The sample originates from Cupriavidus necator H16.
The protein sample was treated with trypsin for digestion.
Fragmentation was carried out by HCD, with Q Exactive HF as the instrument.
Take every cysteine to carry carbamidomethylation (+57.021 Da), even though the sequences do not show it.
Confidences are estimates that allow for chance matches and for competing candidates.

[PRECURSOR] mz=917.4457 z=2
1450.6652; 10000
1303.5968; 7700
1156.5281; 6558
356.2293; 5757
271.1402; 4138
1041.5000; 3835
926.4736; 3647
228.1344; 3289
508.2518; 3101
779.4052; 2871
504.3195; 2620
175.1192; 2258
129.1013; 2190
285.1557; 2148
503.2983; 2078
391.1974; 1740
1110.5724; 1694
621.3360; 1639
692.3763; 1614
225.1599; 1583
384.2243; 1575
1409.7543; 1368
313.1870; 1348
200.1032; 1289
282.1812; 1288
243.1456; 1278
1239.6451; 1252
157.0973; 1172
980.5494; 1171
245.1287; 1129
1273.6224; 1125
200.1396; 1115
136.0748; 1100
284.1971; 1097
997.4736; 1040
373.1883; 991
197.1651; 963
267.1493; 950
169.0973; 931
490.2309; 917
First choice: GVGGIFFDDFSALGFER
Estimated confidence: almost certain, 99%
Could also be: none found
Modified residues: none | Elemental formula: C86H120N20O25 | Mass error: +1.9 ppm | Cleavages seen: 12 of 16 | Protein match: Oxygen-dependent coproporphyrinogen-III oxidase (hemF, Q0KD61) | Neutral mass: 1832.877 Da | Stretches of unproven order: G1-V2, G14-E16
Peak labels: y1 175.1192, y4 508.2518, y5 621.3360, y6 692.3763, y7 779.4052, y8 926.4736, y9 1041.5000, y10 1156.5281, y11 1303.5968, y12 1450.6652, b2 157.0973, b4 271.1402, b5 384.2243, a2 129.1013, a4 243.1456, a5 356.2293, GGI internal 228.1344